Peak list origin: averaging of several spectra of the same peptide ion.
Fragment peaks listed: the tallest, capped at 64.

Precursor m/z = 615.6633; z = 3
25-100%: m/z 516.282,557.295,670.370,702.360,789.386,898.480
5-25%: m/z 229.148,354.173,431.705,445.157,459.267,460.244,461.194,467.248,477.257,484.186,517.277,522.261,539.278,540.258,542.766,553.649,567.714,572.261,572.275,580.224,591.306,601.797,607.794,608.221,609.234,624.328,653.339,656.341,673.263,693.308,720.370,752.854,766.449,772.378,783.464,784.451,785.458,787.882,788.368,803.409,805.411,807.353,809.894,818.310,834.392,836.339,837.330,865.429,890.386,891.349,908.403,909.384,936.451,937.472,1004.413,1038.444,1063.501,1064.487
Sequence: IIYSGGQDLDILPQGAGK (confident)
Chemical formula: C82H133N21O27 | Calculated mass: 1843.9680 Da | Bond coverage: 10 of 17 | Protein match: Sucrose-phosphatase 1 (SPP1, Q9FQ11) | Location: 159-176 | Order not fixed by the main ion series: Y3-S4, Q7-D8, Q14-K18
Peak annotations: [(557.295, "y6"), (670.370, "y7"), (516.282, "b5-H2O"), (898.480, "y9"), (834.392, "b8"), (591.306, "b6"), (656.341, "y13(2+)"), (460.244, "y5"), (783.464, "y8"), (354.173, "int(PQGA)"), (517.277, "b5-H2O M+1"), (459.267, "b4-H2O"), (477.257, "b4"), (766.449, "y8-NH3"), (540.258, "y6-NH3"), (809.894, "y16(2+)"), (653.339, "y7-NH3")]

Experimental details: The sample derives from Zea mays. How were the ions fragmented? By CID.